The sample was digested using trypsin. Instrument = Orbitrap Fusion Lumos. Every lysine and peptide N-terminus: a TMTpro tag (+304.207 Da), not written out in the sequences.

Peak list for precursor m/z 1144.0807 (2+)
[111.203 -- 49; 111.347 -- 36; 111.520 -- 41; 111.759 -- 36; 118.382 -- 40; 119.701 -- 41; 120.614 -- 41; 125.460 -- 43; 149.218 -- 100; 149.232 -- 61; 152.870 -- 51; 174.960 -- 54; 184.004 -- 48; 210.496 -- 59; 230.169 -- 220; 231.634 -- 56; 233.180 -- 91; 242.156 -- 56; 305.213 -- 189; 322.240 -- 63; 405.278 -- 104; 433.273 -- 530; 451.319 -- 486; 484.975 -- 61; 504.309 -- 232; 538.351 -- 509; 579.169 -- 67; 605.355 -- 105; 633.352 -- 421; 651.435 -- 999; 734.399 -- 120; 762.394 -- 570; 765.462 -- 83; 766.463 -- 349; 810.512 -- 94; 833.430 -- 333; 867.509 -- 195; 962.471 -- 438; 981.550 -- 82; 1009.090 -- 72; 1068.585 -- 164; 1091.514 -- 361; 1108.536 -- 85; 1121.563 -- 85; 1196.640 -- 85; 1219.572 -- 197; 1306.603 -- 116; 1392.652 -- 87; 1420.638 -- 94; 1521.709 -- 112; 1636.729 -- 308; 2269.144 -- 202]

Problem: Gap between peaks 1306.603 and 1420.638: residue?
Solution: That is a gap of 114.035, so it matches asparagine (N) (residue mass 114.043).

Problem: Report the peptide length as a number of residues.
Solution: 15 amino acid residues.

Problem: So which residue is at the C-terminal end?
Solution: Residue: lysine (K).

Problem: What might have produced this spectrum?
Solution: QAEEAEEQSNTN(+0.98)LSK, 99%

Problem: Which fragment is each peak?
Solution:
305.213	cleaved tag
405.278	a1
433.273	b1
451.319	y1
504.309	b2
538.351	y2
605.355	a3
633.352	b3
651.435	y3
734.399	a4
762.394	b4
766.463	y4
833.430	b5
867.509	y5
962.471	b6
981.550	y6
1068.585	y7
1091.514	b7
1196.640	y8
1219.572	b8
1306.603	b9
1392.652	a10
1420.638	b10
1521.709	b11
1636.729	b12

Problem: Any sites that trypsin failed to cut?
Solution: No.

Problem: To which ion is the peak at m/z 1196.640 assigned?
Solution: It is y8 at m/z 1196.640: the last 8 residues (QSNTNLSK), charge 1+.